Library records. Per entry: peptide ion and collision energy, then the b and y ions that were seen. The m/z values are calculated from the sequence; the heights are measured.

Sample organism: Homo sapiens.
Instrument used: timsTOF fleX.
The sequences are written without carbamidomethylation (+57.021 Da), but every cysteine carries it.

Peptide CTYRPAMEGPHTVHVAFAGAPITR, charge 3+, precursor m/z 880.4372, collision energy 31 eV
-----
582.252:200 b10++
614.362:352 y6
619.854:714 y12++
670.378:695 y13++
685.399:228 y7
750.840:676 b13++
815.944:371 y16++
819.369:999 b14++
832.468:200 y8
880.380:390 b7
880.466:790 y17++
904.422:466 b16++
1077.504:628 b20++
1401.604:304 b12
-----

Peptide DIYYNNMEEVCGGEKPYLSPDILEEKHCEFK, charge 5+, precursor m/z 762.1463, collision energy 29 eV
-----
392.182:999 b3
583.254:855 y4
669.288:782 b5
720.313:650 y5
783.331:289 b6
1002.990:831 y16++
1043.414:108 b8
1106.494:132 y8
1172.456:566 b9
1318.130:891 y22++
-----

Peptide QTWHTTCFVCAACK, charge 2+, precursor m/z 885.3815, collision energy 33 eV
-----
307.143:838 y2
449.218:471 y4
609.248:505 y5
708.317:999 y6
855.385:459 y7
915.378:517 b7
1015.416:562 y8
1116.464:276 y9
-----

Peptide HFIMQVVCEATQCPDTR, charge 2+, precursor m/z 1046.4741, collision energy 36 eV
-----
529.259:999 b4
648.277:594 y5
756.386:367 b6
877.383:721 y7
1336.562:253 y11
-----

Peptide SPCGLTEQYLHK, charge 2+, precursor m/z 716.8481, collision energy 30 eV
-----
402.144:810 b4
515.228:999 b5
560.319:723 y4
688.378:465 y5
817.420:792 y6
873.377:947 b8
918.468:896 y7
1031.552:964 y8
1088.573:689 y9
1149.525:500 b10
1248.604:413 y10
-----